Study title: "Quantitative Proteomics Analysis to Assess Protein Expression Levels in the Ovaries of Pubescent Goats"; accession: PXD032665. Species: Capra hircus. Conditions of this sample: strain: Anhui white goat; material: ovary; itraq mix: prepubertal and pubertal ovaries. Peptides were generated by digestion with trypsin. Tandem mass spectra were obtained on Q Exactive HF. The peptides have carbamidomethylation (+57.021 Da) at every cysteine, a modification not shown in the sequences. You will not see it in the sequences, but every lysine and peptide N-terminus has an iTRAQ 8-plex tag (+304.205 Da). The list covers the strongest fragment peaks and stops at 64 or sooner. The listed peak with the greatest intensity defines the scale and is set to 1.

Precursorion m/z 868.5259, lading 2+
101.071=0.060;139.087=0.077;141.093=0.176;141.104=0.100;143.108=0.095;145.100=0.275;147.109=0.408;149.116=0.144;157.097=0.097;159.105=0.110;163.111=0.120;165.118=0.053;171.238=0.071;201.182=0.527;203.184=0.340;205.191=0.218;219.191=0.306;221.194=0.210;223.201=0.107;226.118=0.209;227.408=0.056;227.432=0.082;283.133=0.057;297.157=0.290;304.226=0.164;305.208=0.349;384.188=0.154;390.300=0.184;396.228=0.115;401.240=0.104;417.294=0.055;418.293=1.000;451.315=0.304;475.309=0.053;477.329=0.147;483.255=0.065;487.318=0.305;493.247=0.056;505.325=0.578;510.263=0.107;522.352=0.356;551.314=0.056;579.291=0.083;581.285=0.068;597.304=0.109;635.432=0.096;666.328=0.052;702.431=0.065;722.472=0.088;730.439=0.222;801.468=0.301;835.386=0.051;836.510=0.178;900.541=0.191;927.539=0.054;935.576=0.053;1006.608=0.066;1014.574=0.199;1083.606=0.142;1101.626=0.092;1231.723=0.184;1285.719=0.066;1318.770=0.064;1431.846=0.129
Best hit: LSPQAVNSIAK (almost certain, 99%)
Elemental formula: C63[13C]14H134N20[15N]2O22; Precursor error: -4.7 ppm; Bond coverage: 9 of 10; Stretches of unproven order: P3-Q4
Peak identities: y(1) 451.315; y(2) 522.352; y(3) 635.432; y(4) 722.472; y(5) 836.510; y(6) 935.576; y(7) 1006.608; y(9) 1231.723; y(10) 1318.770; b(1) 418.293; b(2) 505.325; b(4) 730.439; b(5) 801.468; b(6) 900.541; b(7) 1014.574; b(8) 1101.626; b(10) 1285.719; b(2)-H2O 487.318; b(8)-H2O 1083.606; a(1) 390.300; a(2) 477.329; internal PQ 226.118; internal SPQA 384.188; internal PQAVN 510.263; imm Q 101.071